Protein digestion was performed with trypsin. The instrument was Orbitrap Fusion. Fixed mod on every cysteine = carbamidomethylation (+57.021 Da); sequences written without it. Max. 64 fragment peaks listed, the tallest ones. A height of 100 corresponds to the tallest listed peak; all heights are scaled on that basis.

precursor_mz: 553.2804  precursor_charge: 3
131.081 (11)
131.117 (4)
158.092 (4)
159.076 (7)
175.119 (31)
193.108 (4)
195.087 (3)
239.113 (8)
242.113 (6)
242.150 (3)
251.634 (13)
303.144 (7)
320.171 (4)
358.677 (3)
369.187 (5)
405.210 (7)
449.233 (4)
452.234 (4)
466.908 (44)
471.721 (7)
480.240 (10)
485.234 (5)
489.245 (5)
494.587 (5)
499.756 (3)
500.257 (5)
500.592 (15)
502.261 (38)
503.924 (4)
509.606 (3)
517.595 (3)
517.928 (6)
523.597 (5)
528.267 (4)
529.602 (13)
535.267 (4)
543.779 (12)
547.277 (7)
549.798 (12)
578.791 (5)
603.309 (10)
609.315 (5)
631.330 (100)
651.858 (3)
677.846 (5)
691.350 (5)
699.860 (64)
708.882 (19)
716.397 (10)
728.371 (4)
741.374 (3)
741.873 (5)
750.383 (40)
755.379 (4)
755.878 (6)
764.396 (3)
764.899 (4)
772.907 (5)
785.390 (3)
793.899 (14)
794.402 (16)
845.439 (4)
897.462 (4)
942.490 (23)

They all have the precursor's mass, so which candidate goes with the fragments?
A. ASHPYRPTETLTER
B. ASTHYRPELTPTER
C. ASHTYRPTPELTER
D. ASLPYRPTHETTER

Result: B, ASTHYRPELTPTER. Totals of matched b and y ions: 6 for A, 19 for B, 11 for C and 6 for D.

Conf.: almost certain
What each peak is:
175.119	y1
405.210	y3
502.261	y4
251.634	y4 2+
603.309	y5
716.397	y6
845.439	y7
942.490	y8
549.798	y9 2+
631.330	y10 2+
699.860	y11 2+
466.908	y11 3+
750.383	y12 2+
500.592	y12 3+
793.899	y13 2+
529.602	y13 3+
159.076	b2
358.677	b6 2+
471.721	b8 2+
528.267	b9 2+
578.791	b10 2+
677.846	b12 2+
158.092	y1-NH3
485.234	y4-NH3
691.350	y11-NH3 2+
741.374	y12-H2O 2+
741.873	y12-NH3 2+
785.390	y13-NH3 2+
242.113	b3-H2O
131.081	a2
547.277	precursor-H2O 3+
239.113	internal-TH
320.171	internal-YR
794.402	y13 2+ isotope